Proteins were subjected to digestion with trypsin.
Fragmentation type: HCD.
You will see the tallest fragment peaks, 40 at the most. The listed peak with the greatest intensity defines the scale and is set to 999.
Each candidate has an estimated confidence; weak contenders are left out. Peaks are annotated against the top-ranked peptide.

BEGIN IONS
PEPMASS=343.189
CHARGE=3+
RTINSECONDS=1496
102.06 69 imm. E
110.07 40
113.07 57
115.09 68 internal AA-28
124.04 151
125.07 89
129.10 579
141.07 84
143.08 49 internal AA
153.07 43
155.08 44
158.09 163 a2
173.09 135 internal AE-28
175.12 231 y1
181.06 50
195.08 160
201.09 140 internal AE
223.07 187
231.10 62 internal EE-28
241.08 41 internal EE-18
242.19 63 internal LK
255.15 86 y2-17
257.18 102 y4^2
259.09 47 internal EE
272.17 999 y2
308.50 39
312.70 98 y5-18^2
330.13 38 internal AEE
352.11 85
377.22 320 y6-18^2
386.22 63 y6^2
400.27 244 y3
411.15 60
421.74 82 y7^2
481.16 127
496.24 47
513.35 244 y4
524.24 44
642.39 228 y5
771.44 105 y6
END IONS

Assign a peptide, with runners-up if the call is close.
- NAAEELKPR: high, 99%

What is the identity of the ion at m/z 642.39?
m/z 642.39, ion y5, the last 5 residues (ELKPR), charge 1+.

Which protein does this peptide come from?
mRNA export factor (rae1, Q7ZWF0, Danio rerio), residues 357 to 365; the same sequence is also encoded elsewhere (other genes: 1).